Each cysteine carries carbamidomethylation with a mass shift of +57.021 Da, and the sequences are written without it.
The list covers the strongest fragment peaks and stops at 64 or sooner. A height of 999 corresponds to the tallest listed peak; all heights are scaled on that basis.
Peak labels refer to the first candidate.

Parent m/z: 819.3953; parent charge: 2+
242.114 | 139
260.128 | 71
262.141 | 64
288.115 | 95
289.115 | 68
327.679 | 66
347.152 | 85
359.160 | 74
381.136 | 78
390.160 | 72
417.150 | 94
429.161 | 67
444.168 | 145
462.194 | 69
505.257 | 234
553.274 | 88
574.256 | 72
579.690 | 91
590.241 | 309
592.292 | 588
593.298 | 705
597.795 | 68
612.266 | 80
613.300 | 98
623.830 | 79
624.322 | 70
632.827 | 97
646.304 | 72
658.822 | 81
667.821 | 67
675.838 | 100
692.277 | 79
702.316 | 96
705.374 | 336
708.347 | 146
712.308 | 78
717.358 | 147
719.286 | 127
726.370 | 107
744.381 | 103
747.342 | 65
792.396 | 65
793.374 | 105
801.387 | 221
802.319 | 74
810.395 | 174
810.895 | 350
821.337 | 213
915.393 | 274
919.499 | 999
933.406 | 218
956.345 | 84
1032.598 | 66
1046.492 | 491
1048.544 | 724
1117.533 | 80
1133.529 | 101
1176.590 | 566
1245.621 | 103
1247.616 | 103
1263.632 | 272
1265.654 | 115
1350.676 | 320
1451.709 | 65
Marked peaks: 262.141 = y2 +DK, 505.257 = y5 +TAA, 592.292 = y6 +S, 705.374 = y7 +L, 919.499 = y9 +TL, 1048.544 = y10 +E, 1176.590 = y11 +Q, 1263.632 = y12 +S, 1350.676 = y13 +S, 675.838 = y13++, 1451.709 = y14 +T, 726.370 = y14++, 288.115 = b3 +DAT, 590.241 = b6 +SSQ, 719.286 = b7 +E, 933.406 = b9 +TL, 1046.492 = b10 +L, 1133.529 = b11 +S, 1245.621 = y12-H2O, 717.358 = y14-H2O++, 444.168 = b5-H2O, 802.319 = b8-H2O, 915.393 = b9-H2O, 260.128 = a3, 810.395 = precursor-H2O++, 810.895 = precursor-NH3++, 347.152 = internal-ATSS
Proposed sequence: DATSSQETLLSTAADK, 0.99
Molecular formula: C66H112N18O30
Calculated mass: 1636.7792 Da
Cleavages seen: 10 of 15
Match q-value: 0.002
Source protein: Cylicin-2 (Cylc2, A0A571BEE2)
Location: 297-312
Species: Mus musculus
Precursor neutral mass: 1636.776 Da
Residues the ladder does not order: D1-A2, T8-L9, T12-A14, D15-K16

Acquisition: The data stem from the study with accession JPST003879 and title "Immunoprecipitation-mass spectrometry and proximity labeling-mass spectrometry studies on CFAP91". The specimen is from Mus musculus. Sample conditions: method: nanoLC-MS/MS, timsTOF Pro. The enzyme used for digestion was trypsin.